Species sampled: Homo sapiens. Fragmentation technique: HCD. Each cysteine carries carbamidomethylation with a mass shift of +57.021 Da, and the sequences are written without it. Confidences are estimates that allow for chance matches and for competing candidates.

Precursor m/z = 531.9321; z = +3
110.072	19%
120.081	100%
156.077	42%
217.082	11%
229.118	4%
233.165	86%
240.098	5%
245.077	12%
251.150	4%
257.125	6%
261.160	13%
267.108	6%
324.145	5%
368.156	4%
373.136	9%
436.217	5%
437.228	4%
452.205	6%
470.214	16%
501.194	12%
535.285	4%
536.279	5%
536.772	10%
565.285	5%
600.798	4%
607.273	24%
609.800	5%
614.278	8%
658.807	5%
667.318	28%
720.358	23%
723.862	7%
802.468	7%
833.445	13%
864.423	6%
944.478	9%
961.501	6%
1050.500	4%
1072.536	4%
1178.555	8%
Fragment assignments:
immonium H 110.07
immonium F 120.08
y1 156.08
int(DE-CO) 217.08
int(ID) 229.12
a2 233.17
int(DE) 245.08
int(LH) 251.15
int(QQ) 257.13
b2 261.16
y2-NH3 267.11
int(HW) 324.15
int(DEQ) 373.14
int(LHW) 437.23
y3-H2O 452.21
y3 470.21
int(DEQQ) 501.19
y8-NH3^2+ 536.77
int(LHWQ) 565.29
y9-H2O^2+ 600.80
y4 607.27
y9^2+ 609.80
y10-NH3^2+ 658.81
y10^2+ 667.32
y5 720.36
y11^2+ 723.86
y6 833.45
y7-NH3 944.48
y7 961.50
y8-NH3 1072.54
ID: FIDEQQILHWQH
Chance of being right: 99%
Elemental formula: C74H104N20O20
Theoretical neutral mass: 1592.7736 Da
Precursor error: +0.6 ppm
Share of listed intensity explained: 90%
Organism: Homo sapiens
Measured neutral mass: 1592.774 Da